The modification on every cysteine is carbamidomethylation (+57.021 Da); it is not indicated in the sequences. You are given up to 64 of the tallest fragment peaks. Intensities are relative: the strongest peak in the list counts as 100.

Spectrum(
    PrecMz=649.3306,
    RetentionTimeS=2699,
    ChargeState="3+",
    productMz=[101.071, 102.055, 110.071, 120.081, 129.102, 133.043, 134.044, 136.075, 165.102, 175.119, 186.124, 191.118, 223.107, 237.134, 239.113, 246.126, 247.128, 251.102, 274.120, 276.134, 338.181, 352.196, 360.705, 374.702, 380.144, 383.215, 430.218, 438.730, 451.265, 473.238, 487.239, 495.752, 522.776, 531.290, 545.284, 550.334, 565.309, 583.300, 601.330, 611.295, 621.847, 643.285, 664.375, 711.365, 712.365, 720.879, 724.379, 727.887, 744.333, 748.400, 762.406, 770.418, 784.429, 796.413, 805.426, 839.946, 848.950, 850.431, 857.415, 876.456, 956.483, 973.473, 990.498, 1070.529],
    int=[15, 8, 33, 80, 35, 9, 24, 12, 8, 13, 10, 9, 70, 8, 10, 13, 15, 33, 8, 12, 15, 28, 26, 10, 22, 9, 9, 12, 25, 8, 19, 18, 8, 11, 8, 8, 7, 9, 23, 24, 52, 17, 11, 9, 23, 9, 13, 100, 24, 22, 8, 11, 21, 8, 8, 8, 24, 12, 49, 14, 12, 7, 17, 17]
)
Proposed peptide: KSKDAAFQNVLTHVCLD
Match confidence: confident
Competing matches: n/a
Modifications: only the fixed ones | Theoretical neutral mass: 1944.9727 Da | Share of listed intensity explained: 47% | Protein: Outer mitochondrial transmembrane helix translocase (ATAD1, Q8NBU5) | Position in protein: 345-361 | Neutral mass: 1944.970 Da | Residues the ladder does not order: K1-A6
Peak assignments: immonium Q 101.07, immonium H 110.07, immonium F 120.08, immonium C(cam) 133.04, y1 134.04, y2 247.13, int. THV 338.18, int. LTH 352.20, b7^2 374.70, b8-17^2 430.22, b8^2 438.73, int. VLTH 451.27, b9-17^2 487.24, b9^2 495.75, b10^2 545.28, b6 601.33, y5 643.29, b13-17^2 712.37, b13^2 720.88, y6 744.33, b7 748.40, b14^2 770.42, b15^2 850.43, y7 857.42, b8 876.46, y8 956.48, b9-17 973.47, b9 990.50, y9 1070.53

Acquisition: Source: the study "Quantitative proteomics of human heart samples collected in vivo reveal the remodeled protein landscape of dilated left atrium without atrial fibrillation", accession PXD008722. Sample: Homo sapiens. Experimental condition: material: right atrium biopsy; clinical group: mitral valve regurgitation; fraction: 12. Peptides were generated by digestion with trypsin. Instrument: Q Exactive (fragmentation by HCD).